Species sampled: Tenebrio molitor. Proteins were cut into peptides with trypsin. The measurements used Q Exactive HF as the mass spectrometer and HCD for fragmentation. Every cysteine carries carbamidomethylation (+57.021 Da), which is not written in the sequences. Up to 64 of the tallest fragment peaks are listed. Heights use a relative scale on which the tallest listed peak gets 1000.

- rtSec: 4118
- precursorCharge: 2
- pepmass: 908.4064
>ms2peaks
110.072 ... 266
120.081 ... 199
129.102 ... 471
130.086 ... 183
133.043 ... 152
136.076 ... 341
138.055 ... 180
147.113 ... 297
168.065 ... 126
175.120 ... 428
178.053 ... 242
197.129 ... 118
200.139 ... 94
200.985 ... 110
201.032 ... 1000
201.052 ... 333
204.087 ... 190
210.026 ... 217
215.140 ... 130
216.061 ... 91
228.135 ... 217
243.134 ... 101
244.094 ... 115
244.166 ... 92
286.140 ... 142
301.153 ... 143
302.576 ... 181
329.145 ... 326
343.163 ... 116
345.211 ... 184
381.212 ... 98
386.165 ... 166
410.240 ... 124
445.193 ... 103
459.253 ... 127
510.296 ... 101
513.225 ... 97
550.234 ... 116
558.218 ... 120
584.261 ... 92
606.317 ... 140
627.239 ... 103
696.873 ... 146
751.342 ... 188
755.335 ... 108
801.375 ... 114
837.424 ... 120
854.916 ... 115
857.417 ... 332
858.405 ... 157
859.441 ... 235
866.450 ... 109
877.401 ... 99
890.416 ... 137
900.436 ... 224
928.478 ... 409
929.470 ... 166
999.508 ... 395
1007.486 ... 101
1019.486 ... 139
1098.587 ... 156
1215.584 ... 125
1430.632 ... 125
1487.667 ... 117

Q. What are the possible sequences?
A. [Carbamyl]-GDLGDGCVAAGGHFNPTK
Conf.: very likely

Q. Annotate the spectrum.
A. 110.072 -> H immonium, 120.081 -> F immonium, 129.102 -> y1-18, 130.086 -> y1-17, 133.043 -> C(cam) immonium, 147.113 -> y1, 216.061 -> b2, 286.140 -> int. DLG, 301.153 -> a3, 329.145 -> b3, 343.163 -> int. LGDG, 345.211 -> y3, 386.165 -> b4, 459.253 -> y4, 558.218 -> b6, 606.317 -> y5, 857.417 -> y8, 858.405 -> y17^2+, 928.478 -> y9, 999.508 -> y10, 1098.587 -> y11, 1430.632 -> y14, 1487.667 -> y15

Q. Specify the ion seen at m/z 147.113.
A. The peak at m/z 147.113 comes from y1, that is, the last residue (K), charge 1+.

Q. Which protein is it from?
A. superoxide dismutase (GEV33_011676, A0A8J6L7V8), residues 65 to 82.

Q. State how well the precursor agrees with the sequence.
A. The error is -1.3 ppm relative to the theoretical m/z of 908.4076.

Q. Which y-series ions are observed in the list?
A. y1, y3, y4, y5, y8, y9, y10, y11, y14, y15 and y17.